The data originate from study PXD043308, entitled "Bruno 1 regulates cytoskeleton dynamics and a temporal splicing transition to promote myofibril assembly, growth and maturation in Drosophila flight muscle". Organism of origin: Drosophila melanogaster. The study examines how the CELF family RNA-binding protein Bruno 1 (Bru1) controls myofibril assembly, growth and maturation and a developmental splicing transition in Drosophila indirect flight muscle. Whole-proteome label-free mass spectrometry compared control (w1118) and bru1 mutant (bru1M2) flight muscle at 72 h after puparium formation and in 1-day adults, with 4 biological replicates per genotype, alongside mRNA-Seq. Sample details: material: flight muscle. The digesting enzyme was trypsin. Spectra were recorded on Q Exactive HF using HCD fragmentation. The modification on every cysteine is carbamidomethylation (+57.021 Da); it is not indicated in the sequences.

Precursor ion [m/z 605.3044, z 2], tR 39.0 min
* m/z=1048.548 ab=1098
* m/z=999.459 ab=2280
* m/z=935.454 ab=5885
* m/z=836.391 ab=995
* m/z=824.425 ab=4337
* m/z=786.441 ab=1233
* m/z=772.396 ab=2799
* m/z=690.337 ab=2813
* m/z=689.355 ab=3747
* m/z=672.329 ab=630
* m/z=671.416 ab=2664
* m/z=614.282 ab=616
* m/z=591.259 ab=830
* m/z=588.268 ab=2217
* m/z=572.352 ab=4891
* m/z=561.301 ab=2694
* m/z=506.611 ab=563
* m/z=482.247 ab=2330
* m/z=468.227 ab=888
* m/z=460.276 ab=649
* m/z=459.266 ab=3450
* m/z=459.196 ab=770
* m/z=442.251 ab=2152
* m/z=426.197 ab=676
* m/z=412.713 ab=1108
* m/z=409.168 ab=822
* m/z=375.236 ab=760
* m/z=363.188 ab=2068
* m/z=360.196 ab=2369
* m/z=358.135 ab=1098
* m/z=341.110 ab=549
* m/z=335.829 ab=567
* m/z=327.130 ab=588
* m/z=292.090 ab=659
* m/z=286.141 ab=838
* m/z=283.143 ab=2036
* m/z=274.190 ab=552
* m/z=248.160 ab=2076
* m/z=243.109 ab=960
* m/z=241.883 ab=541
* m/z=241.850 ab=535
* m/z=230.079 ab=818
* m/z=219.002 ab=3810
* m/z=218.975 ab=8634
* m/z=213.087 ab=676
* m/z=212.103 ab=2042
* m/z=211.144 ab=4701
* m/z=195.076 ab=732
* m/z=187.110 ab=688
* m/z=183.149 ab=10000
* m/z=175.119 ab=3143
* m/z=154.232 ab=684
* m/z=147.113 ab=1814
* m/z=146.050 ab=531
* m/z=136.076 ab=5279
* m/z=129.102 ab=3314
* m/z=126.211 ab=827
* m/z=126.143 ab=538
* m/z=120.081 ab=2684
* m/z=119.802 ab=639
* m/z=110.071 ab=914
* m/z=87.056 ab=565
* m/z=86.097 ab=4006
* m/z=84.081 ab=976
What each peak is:
| m/z | ion |
|---|---|
| 175.119 | y1 +R |
| 274.190 | y2 +V |
| 375.236 | y3 +T |
| 561.301 | y5 +GE |
| 689.355 | y6 +Q |
| 836.391 | y7 +M[Oxidation] |
| 999.459 | y8 +Y |
| 211.144 | b2 +PL |
| 672.329 | y6-NH3 |
| 772.396 | y7-CH4SO |
| 935.454 | y8-CH4SO |
| 1048.548 | y9-CH4SO |
| 183.149 | a2 |
| 86.097 | immonium L/I |
| 136.076 | immonium Y |
Sequence: PLYM[Oxidation]QGETVR 99%
PTMs: oxidation on M4
Chemical formula: C52H84N14O17S
Bond coverage: 7 of 9
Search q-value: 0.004
Protein match: LD23292p (Mcr, Q9VLT3)
Position in protein: 239-248
Observed mass: 1208.594 Da
Order not fixed by the main ion series: P1-L2, G6-E7